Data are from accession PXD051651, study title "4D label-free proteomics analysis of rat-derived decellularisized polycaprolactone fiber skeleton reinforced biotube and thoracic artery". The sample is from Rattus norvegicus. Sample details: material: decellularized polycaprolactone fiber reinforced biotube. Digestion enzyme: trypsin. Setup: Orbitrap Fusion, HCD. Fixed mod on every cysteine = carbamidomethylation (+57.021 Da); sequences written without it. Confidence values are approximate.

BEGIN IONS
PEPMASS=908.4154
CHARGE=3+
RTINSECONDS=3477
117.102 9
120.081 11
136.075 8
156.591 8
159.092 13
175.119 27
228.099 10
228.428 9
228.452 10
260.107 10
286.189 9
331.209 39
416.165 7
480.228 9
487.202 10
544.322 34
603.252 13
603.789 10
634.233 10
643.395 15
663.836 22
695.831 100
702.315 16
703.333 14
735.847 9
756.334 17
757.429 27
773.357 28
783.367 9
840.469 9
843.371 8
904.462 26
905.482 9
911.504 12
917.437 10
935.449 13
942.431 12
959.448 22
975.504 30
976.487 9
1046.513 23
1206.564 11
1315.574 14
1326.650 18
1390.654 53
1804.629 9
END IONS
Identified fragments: 175.119: y1 +R | 331.209: y3 +GV | 544.322: y5 +NV | 643.395: y6 +V | 757.429: y7 +N | 904.462: y8 +M[Oxidation] | 975.504: y9 +A | 1206.564: y11 +CA | 603.789: y11(2+) | 1390.654: y13 +PS | 695.831: y13(2+) | 260.107: b2 +VC | 702.315: b6 | 773.357: b7 +A | 959.448: b8 +W | 840.469: y8-64 | 911.504: y9-64 | 1326.650: y13-64 | 663.836: y13-64(2+) | 756.334: b7-17 | 942.431: b8-17 | 1315.574: b12-18 | 634.233: int PSCAAM[Oxidation] | 159.092: imm. W
Candidates:
* VCQSNLAWSGTEPSCAAM[Oxidation]NVNVGVR [high, 99%]
Modifications: oxidation on M18
Molecular formula: C111H179N35O39S3
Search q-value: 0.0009
Observed mass: 2722.224 Da